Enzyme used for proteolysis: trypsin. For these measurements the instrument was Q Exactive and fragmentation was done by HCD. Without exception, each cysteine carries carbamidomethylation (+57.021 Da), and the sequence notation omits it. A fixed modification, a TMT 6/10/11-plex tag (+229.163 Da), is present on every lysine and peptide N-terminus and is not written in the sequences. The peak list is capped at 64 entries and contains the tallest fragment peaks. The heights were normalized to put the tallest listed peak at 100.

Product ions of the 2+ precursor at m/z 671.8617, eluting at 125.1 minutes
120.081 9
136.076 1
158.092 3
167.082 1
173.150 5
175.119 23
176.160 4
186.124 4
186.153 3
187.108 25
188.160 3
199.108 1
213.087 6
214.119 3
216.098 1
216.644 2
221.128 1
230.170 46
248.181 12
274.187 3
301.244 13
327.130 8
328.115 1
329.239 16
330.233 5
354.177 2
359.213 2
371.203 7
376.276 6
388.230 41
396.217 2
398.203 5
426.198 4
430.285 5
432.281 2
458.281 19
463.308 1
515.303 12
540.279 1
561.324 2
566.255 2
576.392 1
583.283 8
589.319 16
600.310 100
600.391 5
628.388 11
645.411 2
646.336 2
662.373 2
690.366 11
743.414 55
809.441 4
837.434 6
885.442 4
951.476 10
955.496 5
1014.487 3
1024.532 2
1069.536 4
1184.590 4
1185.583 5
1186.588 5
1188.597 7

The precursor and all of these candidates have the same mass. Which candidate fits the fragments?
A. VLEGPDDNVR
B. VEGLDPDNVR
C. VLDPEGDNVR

B, that is, VEGLDPDNVR. b and y ions matched: 8 for A, 13 for B and 7 for C.

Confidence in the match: very strong
Peaks accounted for:
y1-NH3: 158.092
y1: 175.119
internal-NV-CO: 186.124
internal-DP: 213.087
internal-NV: 214.119
tag ion: 230.170
y2: 274.187
a1: 301.244
internal-PDN: 327.130
internal-DPD: 328.115
b1: 329.239
y3-NH3: 371.203
y3: 388.230
internal-PDNV: 426.198
a2: 430.285
b2: 458.281
b3: 515.303
y5-NH3: 583.283
y5: 600.310
a4: 600.391
b4: 628.388
b5: 743.414
y8: 885.442
b7: 955.496
y9: 1014.487
b8: 1069.536